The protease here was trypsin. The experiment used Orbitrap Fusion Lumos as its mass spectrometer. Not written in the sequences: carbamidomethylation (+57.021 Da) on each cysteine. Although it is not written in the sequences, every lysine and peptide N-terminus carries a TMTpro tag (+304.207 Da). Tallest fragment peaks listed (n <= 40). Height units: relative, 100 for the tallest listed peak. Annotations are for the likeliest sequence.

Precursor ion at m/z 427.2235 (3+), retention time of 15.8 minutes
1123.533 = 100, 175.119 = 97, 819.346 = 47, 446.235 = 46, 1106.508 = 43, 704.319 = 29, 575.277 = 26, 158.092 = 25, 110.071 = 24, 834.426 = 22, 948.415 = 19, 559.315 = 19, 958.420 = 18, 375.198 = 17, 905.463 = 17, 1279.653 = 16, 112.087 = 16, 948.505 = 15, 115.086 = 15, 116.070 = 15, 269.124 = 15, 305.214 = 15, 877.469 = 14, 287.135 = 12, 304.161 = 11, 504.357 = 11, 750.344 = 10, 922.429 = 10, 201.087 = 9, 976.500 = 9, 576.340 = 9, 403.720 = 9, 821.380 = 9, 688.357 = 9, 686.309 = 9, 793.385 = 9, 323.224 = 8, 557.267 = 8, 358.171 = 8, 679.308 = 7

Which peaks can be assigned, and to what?
175.119	y1
304.161	y2
375.198	y3
446.235	y4
575.277	y5
704.319	y6
819.346	y7
576.340	b2
834.426	b4
905.463	b5
976.500	b6
158.092	y1-17
287.135	y2-17
358.171	y3-17
557.267	y5-18
686.309	y6-18
559.315	b2-17
688.357	b3-17
877.469	a5
948.505	a6
1279.653	parent
201.087	internal EA
112.087	Imm-R-17
305.214	whole tag

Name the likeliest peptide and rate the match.
1) RDEEAAER, 99%